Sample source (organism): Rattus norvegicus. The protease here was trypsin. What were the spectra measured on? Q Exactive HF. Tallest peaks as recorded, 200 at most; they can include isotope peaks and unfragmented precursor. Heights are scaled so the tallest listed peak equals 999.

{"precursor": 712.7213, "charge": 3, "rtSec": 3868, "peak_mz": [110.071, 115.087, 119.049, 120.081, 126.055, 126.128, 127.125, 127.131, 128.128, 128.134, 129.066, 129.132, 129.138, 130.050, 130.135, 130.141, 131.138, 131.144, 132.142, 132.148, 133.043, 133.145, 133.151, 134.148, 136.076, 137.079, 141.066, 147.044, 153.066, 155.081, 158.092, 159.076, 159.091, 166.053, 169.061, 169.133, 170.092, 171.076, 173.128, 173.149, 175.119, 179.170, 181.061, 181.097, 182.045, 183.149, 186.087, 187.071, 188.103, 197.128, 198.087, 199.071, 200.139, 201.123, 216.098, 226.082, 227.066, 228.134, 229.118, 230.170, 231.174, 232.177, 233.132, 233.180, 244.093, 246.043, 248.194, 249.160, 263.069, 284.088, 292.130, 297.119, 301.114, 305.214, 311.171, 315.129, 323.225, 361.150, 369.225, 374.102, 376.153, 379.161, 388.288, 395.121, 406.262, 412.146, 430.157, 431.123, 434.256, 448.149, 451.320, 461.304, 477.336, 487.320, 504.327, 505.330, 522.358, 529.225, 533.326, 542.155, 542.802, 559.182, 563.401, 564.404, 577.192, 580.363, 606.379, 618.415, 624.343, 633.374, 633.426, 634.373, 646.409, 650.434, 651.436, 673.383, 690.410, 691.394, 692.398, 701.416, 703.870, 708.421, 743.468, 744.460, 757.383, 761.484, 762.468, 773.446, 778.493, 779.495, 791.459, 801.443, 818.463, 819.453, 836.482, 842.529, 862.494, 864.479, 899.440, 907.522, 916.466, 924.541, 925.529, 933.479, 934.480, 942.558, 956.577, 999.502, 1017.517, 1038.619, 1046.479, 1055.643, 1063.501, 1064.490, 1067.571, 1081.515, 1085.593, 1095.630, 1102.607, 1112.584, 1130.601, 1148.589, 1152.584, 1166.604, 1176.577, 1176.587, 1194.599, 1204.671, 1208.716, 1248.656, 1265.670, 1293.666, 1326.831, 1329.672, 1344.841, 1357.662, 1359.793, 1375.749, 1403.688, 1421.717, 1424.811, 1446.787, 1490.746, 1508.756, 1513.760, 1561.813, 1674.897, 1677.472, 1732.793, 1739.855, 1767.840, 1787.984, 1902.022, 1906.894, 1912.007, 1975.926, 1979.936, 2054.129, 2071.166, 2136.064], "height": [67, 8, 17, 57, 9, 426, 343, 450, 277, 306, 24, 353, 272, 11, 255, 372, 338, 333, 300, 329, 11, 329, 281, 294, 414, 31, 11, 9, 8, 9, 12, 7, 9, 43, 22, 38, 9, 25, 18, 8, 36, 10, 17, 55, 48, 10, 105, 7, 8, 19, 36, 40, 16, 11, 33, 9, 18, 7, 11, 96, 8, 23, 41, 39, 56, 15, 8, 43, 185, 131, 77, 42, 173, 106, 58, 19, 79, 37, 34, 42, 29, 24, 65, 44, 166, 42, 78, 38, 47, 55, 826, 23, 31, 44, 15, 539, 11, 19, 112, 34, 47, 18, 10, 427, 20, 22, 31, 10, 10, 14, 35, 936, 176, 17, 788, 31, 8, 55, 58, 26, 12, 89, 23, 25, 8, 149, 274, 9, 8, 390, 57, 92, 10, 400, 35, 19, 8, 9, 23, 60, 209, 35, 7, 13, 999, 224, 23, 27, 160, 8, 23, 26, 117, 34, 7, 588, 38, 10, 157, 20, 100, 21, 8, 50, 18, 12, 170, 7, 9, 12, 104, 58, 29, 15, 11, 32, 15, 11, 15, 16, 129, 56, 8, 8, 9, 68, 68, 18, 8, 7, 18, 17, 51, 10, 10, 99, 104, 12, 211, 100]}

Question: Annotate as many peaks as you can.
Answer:
126.128: tag reporter
127.125: tag reporter
127.131: tag reporter
128.128: tag reporter
128.134: tag reporter
129.132: tag reporter
129.138: tag reporter
130.135: tag reporter
130.141: tag reporter
131.138: tag reporter
131.144: tag reporter
132.142: tag reporter
132.148: tag reporter
133.145: tag reporter
133.151: tag reporter
134.148: tag reporter
136.076: imm Y
137.079: imm Y isotope
158.092: int(GQ-CO)
159.076: int(EG-CO)
169.061: int(EG-H2O)
173.128: int(SL-CO)
186.087: int(GQ)
187.071: int(EG)
188.103: int(QS-CO)
198.087: int(QS-H2O)
201.123: int(SL)
216.098: int(QS)
229.118: int(VE)
244.093: int(QD)
263.069: int(DM(+15.99))
292.130: int(YQ)
297.119: int(EGQ-H2O)
301.114: int(GQD)
305.214: tag ion
315.129: int(EGQ)
361.150: int(YQS-H2O)
376.153: int(DM(+15.99)L)
379.161: int(YQS)
406.262: b1
430.157: int(EGQD)
448.149: int(GQDM(+15.99))
451.320: y1
477.336: a2
487.320: b2-H2O
505.330: b2
564.404: y2
606.379: a3
633.426: y3-H2O
634.373: b3
651.436: y3
673.383: b4-H2O
691.394: b4
761.484: y4-H2O
762.468: y4-NH3
779.495: y4
791.459: a5
801.443: b5-H2O
819.453: b5
916.466: b6-H2O
924.541: y5-H2O
925.529: y5-NH3
934.480: b6
942.558: y5
1017.517: b7-CH4SO
1038.619: y6-NH3
1055.643: y6
1063.501: b7-H2O
1064.490: b7-NH3
1081.515: b7
1130.601: b8-CH4SO
1166.604: a8
1176.587: b8-H2O
1194.599: b8
1293.666: b9-CH4SO
1329.672: a9
1357.662: b9
1421.717: b10-CH4SO
1508.756: b11-CH4SO

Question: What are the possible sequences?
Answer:
  (+304.21)-TVEGQDM(+15.99)LYQSLK(+304.21) [0.99]

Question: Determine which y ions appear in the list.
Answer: y1, y2, y3, y4, y5 and y6.

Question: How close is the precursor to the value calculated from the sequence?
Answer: Theoretical m/z = 712.7216, thus error = -0.4 ppm.